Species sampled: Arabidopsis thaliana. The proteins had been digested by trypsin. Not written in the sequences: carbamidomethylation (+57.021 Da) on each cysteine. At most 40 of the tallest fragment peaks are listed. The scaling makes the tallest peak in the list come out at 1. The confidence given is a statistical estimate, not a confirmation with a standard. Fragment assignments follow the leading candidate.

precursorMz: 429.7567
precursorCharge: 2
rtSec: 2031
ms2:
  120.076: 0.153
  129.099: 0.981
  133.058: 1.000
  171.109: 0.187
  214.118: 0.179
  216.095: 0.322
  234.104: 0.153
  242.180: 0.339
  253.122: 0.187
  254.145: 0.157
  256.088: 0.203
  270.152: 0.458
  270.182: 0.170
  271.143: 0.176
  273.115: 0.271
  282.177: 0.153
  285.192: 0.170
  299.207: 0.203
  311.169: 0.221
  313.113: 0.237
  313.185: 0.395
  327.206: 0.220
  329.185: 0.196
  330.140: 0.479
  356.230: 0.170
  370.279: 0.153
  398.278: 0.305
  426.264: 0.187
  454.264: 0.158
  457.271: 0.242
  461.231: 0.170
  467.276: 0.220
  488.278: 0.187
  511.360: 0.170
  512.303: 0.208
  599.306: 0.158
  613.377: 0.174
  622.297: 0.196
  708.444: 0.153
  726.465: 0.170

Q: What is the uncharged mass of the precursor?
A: Subtract 1.00728 from the m/z and multiply the result by 2: 857.499 Da.

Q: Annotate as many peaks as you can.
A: y2 +TN (234.104); y5 +LGG (461.231); b3 +LKG (299.207); b4 +V (398.278); b5 +L (511.360); b8 +GGT (726.465); y2-H2O (216.095); y3-H2O (273.115); y4-H2O (330.140); y7-H2O (599.306); b3-NH3 (282.177); b8-H2O (708.444); a4 (370.279); int GVL (270.182); int KGV (285.192)

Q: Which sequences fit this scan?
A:
* LKGVLGGTN 99%